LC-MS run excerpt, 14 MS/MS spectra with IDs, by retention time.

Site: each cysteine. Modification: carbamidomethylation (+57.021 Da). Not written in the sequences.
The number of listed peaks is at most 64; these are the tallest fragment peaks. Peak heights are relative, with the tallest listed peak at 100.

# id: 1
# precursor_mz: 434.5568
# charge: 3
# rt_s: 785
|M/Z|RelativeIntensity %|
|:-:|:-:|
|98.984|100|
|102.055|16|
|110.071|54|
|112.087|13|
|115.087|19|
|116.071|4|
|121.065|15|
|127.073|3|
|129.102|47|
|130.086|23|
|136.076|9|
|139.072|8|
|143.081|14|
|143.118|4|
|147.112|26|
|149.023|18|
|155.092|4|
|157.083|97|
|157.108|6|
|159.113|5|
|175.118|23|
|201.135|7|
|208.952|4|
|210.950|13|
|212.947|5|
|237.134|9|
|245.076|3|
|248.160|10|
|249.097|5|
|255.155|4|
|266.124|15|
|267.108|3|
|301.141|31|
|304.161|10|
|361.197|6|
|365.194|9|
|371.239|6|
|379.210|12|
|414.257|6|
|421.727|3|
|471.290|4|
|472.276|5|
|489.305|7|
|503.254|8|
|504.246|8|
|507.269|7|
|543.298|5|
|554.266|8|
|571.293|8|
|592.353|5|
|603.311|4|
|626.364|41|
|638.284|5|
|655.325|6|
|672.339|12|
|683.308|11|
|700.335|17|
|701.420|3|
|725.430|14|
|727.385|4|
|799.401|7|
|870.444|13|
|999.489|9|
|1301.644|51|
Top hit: RREEEVAQER, probability 90%
Peak assignments: p = 1301.644, y1 = 175.118, b5 = 700.335, immonium E = 102.055, b7 = 870.444, immonium R-NH3 = 112.087, a5 = 672.339, b5-NH3 = 683.308, y2 = 304.161, y4 = 503.254, b4-NH3 = 554.266, b4 = 571.293, b6 = 799.401, a3 = 414.257, b2++ = 157.108, a4 = 543.298

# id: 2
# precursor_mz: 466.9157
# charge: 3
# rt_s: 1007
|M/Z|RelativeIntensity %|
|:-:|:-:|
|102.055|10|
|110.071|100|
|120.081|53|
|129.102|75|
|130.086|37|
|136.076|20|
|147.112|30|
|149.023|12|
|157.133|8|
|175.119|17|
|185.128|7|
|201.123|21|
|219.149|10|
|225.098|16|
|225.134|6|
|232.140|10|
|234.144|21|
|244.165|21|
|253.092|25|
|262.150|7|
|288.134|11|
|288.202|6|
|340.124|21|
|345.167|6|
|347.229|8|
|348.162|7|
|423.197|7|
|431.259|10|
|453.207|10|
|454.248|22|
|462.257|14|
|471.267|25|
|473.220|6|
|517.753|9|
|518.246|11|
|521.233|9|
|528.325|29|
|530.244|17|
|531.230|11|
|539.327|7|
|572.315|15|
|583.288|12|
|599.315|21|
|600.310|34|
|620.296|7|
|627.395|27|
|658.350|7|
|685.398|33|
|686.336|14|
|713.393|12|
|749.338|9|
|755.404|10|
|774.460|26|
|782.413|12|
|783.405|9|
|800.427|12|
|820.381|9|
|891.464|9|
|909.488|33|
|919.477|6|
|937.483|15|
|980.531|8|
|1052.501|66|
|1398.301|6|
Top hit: KRADELSHDLSK, probability 99%
Peak assignments: immonium H = 110.071, y1-H2O = 129.102, b9 = 1052.501, y1-NH3 = 130.086, b5 = 600.310, a6 = 685.398, a8 = 909.488, y1 = 147.112, b4 = 471.267, int(HD) = 253.092, int(SHD) = 340.124, int(LS) = 201.123, y2 = 234.144, y5 = 599.315, int(SH) = 225.098, b8 = 937.483, a5 = 572.315, y4 = 462.257, b7 = 800.427, b5-NH3 = 583.288, b7-H2O = 782.413, b6 = 713.393, b9-NH3++ = 518.246, int(LSHD) = 453.207, immonium E = 102.055, b9-H2O++ = 517.753, b7-NH3 = 783.405, y3 = 347.229, b8-H2O = 919.477

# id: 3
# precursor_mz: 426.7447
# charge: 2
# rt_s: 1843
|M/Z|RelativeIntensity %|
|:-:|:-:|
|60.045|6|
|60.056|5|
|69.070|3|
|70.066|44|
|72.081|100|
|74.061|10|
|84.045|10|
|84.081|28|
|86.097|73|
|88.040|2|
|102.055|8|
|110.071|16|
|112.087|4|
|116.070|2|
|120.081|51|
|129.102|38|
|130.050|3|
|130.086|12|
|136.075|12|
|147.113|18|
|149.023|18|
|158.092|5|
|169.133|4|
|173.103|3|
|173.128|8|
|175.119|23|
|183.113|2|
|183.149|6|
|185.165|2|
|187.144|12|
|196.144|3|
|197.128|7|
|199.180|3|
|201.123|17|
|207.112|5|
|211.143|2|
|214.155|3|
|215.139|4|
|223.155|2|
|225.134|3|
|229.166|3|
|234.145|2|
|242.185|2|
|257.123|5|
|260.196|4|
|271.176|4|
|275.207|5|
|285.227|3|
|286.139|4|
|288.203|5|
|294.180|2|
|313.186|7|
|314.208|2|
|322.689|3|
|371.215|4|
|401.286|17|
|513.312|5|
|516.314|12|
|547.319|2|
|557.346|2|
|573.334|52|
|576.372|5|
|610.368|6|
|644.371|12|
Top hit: [+42.0106]-SFSTIKK, probability 95%
Peak assignments: immonium L/I = 86.097, immonium F = 120.081, y1-H2O = 129.102, immonium K-NH3 = 84.081, y1 = 147.113, y1-NH3 = 130.086, immonium T = 74.061, a1 = 102.055, immonium S = 60.045, y2 = 275.207, y5 = 576.372, b1 = 130.050

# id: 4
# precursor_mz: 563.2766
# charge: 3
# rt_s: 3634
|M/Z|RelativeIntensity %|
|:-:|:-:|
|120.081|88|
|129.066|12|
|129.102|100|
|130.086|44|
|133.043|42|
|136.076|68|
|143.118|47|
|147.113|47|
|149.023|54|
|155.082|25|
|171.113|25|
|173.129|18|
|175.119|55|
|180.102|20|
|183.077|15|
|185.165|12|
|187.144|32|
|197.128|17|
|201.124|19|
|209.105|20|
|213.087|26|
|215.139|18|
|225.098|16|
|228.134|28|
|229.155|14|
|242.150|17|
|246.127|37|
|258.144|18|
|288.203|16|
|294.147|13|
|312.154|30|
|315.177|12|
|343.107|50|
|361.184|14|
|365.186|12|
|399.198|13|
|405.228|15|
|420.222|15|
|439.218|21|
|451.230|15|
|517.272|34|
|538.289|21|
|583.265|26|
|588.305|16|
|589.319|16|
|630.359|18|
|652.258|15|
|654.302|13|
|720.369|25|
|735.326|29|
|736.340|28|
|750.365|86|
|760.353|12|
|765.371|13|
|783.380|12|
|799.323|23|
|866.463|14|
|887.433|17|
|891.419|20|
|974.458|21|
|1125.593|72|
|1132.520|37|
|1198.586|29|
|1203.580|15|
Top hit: QACIQISHPDVYEK, probability 90%
Peak assignments: y1-H2O = 129.102, y6 = 750.365, immonium Y = 136.076, b3-NH3 = 343.107, y1 = 147.113, y1-NH3 = 130.086, immonium C(cam) = 133.043, b10-H2O = 1132.520, int(PDV) = 312.154, y10-NH3 = 1198.586, y12-NH3++ = 736.340, b5-H2O = 583.265, y3 = 439.218, y4 = 538.289, y8 = 974.458, y2-H2O = 258.144, y7 = 887.433, b2-NH3 = 183.077, b7-H2O = 783.380

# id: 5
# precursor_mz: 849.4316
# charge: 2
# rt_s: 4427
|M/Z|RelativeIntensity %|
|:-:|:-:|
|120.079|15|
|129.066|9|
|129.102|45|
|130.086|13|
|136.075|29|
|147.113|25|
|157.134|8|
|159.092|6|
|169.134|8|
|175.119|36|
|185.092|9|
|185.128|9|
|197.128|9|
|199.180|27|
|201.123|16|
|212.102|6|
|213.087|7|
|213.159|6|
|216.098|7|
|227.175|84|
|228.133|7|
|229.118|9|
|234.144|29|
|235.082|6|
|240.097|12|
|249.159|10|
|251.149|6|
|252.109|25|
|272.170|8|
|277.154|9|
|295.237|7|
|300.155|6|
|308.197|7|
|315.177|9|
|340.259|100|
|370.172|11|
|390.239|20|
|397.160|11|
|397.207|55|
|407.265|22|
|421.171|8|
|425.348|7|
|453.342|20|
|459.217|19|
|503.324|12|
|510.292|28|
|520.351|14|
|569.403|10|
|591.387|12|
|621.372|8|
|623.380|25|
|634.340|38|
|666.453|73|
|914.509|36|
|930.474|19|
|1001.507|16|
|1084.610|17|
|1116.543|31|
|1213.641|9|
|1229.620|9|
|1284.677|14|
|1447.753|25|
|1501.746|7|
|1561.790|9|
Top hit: VPSNAIDAGHDVYIAR, probability 90%
Peak assignments: y1 = 175.119, y10 = 1116.543, immonium Y = 136.075, y8 = 930.474, y9 = 1001.507, y11 = 1229.620, b2 = 197.128, y5 = 621.372, a2 = 169.134, y14 = 1501.746

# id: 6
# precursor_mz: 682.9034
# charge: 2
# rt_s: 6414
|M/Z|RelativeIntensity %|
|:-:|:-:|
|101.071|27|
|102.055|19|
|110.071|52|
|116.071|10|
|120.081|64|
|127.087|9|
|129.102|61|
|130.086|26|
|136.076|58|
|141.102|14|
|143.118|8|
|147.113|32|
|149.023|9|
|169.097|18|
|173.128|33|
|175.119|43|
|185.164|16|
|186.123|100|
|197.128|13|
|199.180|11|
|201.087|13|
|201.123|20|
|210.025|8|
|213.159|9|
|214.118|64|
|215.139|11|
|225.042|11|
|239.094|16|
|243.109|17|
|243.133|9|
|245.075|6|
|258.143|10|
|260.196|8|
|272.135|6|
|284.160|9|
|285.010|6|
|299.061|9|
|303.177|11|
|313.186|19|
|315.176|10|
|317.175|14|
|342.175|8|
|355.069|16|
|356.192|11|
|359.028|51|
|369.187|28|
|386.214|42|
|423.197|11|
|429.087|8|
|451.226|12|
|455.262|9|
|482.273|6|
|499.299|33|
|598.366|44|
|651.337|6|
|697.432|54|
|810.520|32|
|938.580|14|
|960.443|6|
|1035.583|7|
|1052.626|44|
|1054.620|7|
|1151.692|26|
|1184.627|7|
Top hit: NVVNQLVVLPNR, probability 99%
Peak assignments: a2 = 186.123, b2 = 214.118, y6 = 697.432, y9 = 1052.626, y5 = 598.366, y1 = 175.119, y3 = 386.214, y4 = 499.299, y7 = 810.520, y3-NH3 = 369.187, immonium Q = 101.071, y10 = 1151.692, b3 = 313.186, int(NQ) = 243.109, int(LV-CO) = 185.164, y8 = 938.580, int(NQL) = 356.192, int(LV) = 213.159, int(VNQL) = 455.262, int(VNQ) = 342.175, y9-NH3 = 1035.583, y4-NH3 = 482.273, y2-NH3 = 272.135

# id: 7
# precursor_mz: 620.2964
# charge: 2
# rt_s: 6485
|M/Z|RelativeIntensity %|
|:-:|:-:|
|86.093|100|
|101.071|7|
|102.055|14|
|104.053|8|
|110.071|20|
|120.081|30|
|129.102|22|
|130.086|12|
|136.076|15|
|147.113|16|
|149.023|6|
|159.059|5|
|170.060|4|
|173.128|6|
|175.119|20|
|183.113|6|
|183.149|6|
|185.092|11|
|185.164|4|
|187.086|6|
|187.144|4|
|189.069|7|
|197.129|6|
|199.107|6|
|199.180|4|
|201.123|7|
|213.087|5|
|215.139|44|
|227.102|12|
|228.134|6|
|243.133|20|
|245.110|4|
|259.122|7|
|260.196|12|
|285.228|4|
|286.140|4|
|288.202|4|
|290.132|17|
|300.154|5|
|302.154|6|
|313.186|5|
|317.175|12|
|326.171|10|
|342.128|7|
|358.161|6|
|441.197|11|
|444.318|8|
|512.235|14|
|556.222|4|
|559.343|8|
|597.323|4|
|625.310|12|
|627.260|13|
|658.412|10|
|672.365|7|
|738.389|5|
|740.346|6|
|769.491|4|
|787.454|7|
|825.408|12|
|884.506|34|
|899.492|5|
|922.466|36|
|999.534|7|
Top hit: MWPSISEYAR, probability 90%
Peak assignments: y8 = 922.466, y1 = 175.119, a2 = 290.132, immonium Y = 136.076, immonium E = 102.055, y7 = 825.408, immonium M = 104.053, y6 = 738.389

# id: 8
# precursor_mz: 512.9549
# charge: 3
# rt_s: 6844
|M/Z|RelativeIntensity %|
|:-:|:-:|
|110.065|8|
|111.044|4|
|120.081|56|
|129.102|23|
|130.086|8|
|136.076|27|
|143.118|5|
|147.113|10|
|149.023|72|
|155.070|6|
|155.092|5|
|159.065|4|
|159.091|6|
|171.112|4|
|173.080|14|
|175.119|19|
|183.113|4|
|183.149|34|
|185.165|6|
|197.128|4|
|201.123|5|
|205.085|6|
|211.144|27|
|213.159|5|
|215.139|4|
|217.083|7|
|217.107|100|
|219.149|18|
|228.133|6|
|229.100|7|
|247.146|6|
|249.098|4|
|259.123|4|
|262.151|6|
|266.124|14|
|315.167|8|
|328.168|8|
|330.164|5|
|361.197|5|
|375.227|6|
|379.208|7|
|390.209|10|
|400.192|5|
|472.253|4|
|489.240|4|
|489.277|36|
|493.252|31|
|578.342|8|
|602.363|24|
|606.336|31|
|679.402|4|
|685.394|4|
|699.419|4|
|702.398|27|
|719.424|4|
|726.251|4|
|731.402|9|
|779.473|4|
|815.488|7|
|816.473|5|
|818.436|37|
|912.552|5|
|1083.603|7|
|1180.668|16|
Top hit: LNQIIHDNTLIDK, probability 90%
Peak assignments: y7 = 818.436, b6-NH3 = 702.398, y1-H2O = 129.102, y1 = 147.113, y1-NH3 = 130.086, b2 = 228.133, y3 = 375.227, b6 = 719.424, y6-H2O = 685.394

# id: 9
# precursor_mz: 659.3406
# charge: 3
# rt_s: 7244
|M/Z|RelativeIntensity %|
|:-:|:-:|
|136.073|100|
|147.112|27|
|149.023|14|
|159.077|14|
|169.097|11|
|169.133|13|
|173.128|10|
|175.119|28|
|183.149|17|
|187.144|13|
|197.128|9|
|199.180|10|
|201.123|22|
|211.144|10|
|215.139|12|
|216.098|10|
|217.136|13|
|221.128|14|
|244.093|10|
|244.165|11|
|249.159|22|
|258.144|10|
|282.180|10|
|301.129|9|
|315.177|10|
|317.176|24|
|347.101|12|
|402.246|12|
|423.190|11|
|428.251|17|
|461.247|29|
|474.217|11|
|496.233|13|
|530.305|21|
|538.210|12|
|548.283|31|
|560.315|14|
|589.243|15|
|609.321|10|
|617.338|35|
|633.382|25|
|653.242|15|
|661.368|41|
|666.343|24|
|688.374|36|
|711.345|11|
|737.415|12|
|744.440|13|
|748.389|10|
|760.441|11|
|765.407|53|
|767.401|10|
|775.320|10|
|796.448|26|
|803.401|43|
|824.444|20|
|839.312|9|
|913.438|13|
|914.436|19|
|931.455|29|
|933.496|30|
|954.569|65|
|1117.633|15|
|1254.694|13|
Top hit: IYCADVHYPLALVGTAGR, probability 90%
Peak assignments: immonium Y = 136.073, y10 = 954.569, y5 = 461.247, y1 = 175.119, a2 = 249.159, y11 = 1117.633, y6 = 560.315, y12 = 1254.694, y8 = 744.440, int(CAD) = 347.101, int(VGT) = 258.144, int(PLA) = 282.180

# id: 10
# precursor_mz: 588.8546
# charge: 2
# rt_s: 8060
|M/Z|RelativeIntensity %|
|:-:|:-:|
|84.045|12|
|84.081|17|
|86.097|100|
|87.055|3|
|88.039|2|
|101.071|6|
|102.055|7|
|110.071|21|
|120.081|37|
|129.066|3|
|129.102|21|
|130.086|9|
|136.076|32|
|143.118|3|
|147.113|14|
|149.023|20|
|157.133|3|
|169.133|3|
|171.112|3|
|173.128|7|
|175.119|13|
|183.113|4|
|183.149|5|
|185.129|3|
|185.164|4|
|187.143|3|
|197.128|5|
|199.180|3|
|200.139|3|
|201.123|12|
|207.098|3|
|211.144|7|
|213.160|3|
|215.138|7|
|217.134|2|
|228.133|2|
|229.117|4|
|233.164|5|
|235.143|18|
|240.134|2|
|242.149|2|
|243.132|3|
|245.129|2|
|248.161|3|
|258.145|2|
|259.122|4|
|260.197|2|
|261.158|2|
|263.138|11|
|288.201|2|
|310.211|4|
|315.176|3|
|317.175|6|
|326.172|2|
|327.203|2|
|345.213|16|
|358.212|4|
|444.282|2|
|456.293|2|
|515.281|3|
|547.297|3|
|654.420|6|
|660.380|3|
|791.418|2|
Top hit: YVIFPLVPTK, probability 99%
Peak assignments: immonium L/I = 86.097, immonium F = 120.081, immonium Y = 136.076, y1-H2O = 129.102, a2 = 235.143, immonium K-NH3 = 84.081, y3 = 345.213, y1 = 147.113, b2 = 263.138, y1-NH3 = 130.086, int(PL) = 211.144, y6 = 654.420, int(IF-CO) = 233.164, int(VP) = 197.128, int(PL-CO) = 183.149, int(VI-CO) = 185.164, b3-H2O = 358.212, int(PLV) = 310.211, int(VI) = 213.160, y2 = 248.161, int(VP-CO) = 169.133, int(IF) = 261.158, b2-H2O = 245.129, y4 = 444.282, y3-H2O = 327.203

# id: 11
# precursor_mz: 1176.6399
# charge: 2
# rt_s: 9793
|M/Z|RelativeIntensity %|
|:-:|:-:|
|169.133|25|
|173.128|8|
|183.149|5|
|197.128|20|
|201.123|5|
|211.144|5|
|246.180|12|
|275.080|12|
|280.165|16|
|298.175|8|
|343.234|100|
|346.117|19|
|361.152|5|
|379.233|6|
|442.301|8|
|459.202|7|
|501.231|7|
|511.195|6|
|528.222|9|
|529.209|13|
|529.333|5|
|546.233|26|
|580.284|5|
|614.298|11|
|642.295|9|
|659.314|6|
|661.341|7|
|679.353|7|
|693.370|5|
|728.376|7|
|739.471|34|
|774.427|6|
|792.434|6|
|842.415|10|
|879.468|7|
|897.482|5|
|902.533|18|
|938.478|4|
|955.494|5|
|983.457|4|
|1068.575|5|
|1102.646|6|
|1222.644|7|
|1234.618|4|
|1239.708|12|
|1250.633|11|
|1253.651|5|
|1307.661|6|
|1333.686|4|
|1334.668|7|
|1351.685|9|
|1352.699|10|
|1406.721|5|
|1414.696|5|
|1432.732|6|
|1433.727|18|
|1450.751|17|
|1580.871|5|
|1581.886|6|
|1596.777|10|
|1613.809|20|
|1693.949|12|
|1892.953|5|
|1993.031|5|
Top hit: SLCNALLNNLHTVYPLSVPVK, probability 99%
Peak assignments: y3 = 343.234, y7 = 739.471, b5 = 546.233, int(VP-CO) = 169.133, int(VP) = 197.128, b14 = 1613.809, int(CNA) = 346.117, y8 = 902.533, b13-NH3 = 1433.727, b13 = 1450.751, int(PLS-H2O) = 280.165, b5-NH3 = 529.209, y11 = 1239.708, y2 = 246.180, int(CN) = 275.080, y15 = 1693.949, b11 = 1250.633, b12 isotope = 1352.699, b14-NH3 = 1596.777, b5-H2O = 528.222, b6-NH3 = 642.295, b12 = 1351.685, y4 = 442.301, a2 = 173.128, int(PLS) = 298.175, int(LCNA) = 459.202, y10 = 1102.646, b6 = 659.314, b13-H2O = 1432.732, y14 isotope = 1581.886, y5 = 529.333, b2 = 201.123, b3 = 361.152, b18-NH3 = 1993.031, int(PL-CO) = 183.149, int(PL) = 211.144, b17-H2O = 1892.953, y14 = 1580.871, b9-NH3 = 983.457

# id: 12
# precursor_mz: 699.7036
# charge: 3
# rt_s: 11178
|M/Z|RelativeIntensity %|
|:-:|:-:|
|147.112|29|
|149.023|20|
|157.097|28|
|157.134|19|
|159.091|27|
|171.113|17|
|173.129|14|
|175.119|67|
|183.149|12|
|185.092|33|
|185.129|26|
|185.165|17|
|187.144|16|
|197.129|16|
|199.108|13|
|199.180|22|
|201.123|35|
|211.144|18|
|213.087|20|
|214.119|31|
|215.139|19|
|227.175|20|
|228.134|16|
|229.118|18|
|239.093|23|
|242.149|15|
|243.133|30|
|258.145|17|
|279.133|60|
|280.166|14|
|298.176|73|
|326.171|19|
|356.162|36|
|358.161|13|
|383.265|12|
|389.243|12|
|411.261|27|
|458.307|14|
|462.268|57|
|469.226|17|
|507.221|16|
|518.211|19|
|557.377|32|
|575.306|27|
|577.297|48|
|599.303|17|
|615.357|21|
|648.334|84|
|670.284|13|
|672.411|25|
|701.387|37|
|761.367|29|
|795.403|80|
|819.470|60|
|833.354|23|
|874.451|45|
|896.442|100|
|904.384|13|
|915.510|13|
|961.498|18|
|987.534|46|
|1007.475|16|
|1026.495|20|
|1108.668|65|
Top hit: DDPTISHTANLLFDVAVLR, probability 90%
Peak assignments: b17-H2O++ = 896.442, y1 = 175.119, y7 = 819.470, y5 = 557.377, y6 = 672.411, y4 = 458.307
Probable co-eluting peptide: CVLETFADSLSR, 2+, precursor 699.34. Ions: y4 = 462.268, y5 = 577.297, y6 = 648.334, y7 = 795.403

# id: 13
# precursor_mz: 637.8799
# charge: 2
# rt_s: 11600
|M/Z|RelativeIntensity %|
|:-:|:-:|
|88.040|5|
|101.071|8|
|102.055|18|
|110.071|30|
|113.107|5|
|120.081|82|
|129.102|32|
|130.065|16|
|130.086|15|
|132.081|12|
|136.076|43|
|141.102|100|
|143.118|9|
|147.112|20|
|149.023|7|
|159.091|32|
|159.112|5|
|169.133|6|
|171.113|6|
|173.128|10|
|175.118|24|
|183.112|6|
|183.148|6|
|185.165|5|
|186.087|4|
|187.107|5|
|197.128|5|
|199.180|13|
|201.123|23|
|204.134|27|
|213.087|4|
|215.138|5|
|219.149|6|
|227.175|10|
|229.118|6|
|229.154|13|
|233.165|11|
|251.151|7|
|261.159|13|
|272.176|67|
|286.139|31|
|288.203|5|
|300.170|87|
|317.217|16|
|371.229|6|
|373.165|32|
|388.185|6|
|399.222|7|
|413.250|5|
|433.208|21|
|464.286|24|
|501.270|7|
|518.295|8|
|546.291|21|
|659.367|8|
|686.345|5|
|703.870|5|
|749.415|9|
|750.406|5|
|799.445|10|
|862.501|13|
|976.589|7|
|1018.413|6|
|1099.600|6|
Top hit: LWILGDIFIGK, probability 99%
Peak assignments: b2 = 300.170, immonium F = 120.081, a2 = 272.176, immonium W = 159.091, y1-H2O = 129.102, int(LGD) = 286.139, y2 = 204.134, y4 = 464.286, int(GDIF) = 433.208, y1 = 147.112, y3 = 317.217, y1-NH3 = 130.086, y8 = 862.501, y7 = 749.415, int(ILGD) = 399.222, y2-NH3 = 187.107, b3 = 413.250, immonium D = 88.040

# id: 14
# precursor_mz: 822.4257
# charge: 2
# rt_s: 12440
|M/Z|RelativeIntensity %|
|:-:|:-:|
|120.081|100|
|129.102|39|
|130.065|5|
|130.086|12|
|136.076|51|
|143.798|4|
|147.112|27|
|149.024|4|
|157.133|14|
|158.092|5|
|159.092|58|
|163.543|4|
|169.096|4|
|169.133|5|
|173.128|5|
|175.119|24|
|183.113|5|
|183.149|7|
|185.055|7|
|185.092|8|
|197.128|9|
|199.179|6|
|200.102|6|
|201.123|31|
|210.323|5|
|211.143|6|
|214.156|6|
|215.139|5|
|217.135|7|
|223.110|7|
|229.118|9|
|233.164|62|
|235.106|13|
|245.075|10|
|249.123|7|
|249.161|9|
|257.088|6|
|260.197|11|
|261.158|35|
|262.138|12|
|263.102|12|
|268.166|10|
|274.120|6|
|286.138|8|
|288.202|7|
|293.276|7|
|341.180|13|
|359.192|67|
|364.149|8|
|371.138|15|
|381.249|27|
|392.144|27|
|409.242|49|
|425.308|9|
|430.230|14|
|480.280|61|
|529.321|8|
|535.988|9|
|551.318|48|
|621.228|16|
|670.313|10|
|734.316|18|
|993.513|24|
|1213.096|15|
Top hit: [-17.0265]-QLAIAAMVANFTAPDK, probability 90%
Peak assignments: immonium F = 120.081, y3 = 359.192, b5 = 480.280, b4 = 409.242, b6 = 551.318, y1-H2O = 129.102, y1 = 147.112, a4 = 381.249, y4 = 430.230, y3-H2O = 341.180, y2 = 262.138, y1-NH3 = 130.086, a3 = 268.166, a2 = 197.128, int(AAM) = 274.120

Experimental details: The sample under study is from Schistosoma mansoni. Conditions of this sample: material: male posterior third (back end); time: adult, 45 days after mouse infection; sex: male. Digestion enzyme: trypsin.